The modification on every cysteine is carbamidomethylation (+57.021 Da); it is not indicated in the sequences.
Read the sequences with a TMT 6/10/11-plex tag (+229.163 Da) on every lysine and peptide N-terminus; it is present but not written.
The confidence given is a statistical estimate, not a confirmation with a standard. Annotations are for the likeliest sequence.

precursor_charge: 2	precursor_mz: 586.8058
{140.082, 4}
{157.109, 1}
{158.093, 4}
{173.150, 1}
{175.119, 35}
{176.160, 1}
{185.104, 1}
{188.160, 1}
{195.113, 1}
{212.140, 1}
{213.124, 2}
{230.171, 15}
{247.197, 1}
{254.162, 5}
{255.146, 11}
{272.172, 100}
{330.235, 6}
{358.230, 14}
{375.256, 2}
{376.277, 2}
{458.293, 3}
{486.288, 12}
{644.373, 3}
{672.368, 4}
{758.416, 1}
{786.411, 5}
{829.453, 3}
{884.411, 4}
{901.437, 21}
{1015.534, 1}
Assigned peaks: y(1)-H2O 157.109 | y(1)-NH3 158.093 | y(1) 175.119 | intact tag 230.171 | y(2)-H2O 254.162 | y(2)-NH3 255.146 | y(2) 272.172 | a(1) 330.235 | b(1) 358.230 | a(2) 458.293 | b(2) 486.288 | a(3) 644.373 | b(3) 672.368 | a(4) 758.416 | b(4) 786.411 | b(5)-NH3 884.411 | b(5) 901.437
Ranking:
#1 QQWNDPR	98%
Formula: C48[13C]4H78N15[15N]O15
Monoisotopic mass: 1171.5937 Da
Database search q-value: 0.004
Measured neutral mass: 1171.597 Da
Residues the ladder does not order: none

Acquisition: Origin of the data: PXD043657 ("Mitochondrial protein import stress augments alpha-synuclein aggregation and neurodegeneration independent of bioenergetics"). The sample was prepared from Mus musculus. Experimental condition: material: spinal cord, Triton X-100 insoluble fraction; extract: 0.5% Triton X-100 insoluble fraction. For digestion, trypsin was used. MS/MS acquired on Orbitrap Fusion Lumos.